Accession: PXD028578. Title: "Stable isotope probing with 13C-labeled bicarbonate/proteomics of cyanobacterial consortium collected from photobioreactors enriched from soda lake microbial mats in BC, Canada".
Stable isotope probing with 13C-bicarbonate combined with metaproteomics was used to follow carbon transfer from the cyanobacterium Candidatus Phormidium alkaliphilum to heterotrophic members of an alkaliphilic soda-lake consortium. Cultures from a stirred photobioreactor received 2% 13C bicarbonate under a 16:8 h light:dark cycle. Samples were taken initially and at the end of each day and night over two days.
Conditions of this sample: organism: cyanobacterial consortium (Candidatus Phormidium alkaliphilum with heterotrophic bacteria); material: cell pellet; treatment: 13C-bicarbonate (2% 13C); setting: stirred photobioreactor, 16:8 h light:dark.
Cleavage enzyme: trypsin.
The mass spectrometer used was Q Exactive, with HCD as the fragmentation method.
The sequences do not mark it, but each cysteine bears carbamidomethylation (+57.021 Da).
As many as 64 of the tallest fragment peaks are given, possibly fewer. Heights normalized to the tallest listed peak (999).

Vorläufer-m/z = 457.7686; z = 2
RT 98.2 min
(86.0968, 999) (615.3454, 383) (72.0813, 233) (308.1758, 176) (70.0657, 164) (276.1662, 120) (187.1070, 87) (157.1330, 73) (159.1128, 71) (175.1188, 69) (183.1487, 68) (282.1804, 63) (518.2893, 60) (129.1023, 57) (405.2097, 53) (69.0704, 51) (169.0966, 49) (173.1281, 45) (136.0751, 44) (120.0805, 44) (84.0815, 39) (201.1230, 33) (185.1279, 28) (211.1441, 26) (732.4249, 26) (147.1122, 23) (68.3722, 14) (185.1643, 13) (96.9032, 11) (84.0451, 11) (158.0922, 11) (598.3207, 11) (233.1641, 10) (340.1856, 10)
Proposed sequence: VSIPLETR
Match confidence: confident
Calculated mass: 913.5233 Da; Precursor mass error: -0.7 ppm; Share of listed intensity explained: 86%; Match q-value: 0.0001; Measured neutral mass: 913.523 Da; Stretches of unproven order: V1-S2
Fragment annotation: 86.0968 (immonium L/I); 615.3454 (y5); 72.0813 (immonium V); 308.1758 (y5²⁺); 70.0657 (immonium P); 276.1662 (y2); 187.1070 (b2); 159.1128 (a2); 175.1188 (y1); 183.1487 (internal IP-CO); 282.1804 (b3-H2O); 518.2893 (y4); 405.2097 (y3); 169.0966 (b2-H2O); 173.1281 (internal SI-CO); 201.1230 (internal SI); 211.1441 (internal IP); 84.0451 (immonium E-H2O); 158.0922 (y1-NH3); 598.3207 (y5-NH3); 340.1856 (internal PLE)